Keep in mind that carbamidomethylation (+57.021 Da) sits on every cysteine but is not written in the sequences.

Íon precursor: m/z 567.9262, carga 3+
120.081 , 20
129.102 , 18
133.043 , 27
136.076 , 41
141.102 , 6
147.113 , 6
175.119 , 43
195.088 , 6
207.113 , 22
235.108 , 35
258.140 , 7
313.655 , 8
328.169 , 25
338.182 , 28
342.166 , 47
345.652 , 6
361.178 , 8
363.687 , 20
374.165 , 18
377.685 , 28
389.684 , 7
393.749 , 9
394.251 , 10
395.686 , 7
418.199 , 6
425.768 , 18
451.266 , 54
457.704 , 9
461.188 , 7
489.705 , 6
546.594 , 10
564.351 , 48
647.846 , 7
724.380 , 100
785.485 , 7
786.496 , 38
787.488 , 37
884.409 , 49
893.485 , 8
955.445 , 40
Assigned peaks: {"724.380": "y5", "451.266": "y3", "884.409": "y6", "564.351": "y4", "175.119": "y1", "136.076": "imm(Y)", "955.445": "y7", "338.182": "y2", "133.043": "imm(C(cam))", "374.165": "b5++", "546.594": "p-CH4SO+++", "195.088": "b2"}
Rank 1: HGK(gg)YM(ox)ACCLLYR
Confidence: 0.99
Elemental formula: C72H112N22O20S3
Calculated monoisotopic mass: 1700.7585 Da
Precursor mass error: -1.0 ppm
Cleavages seen: 8 of 11
Measured neutral mass: 1700.757 Da

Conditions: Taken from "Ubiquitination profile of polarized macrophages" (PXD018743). The analysed material came from Mus musculus. Recorded for this sample: material: macrophages; treatment: vehicle (PBS); extract: K-ε-GG ubiquitin remnant peptide enrichment. Protein digestion was performed with trypsin. Acquisition: HCD on Q Exactive.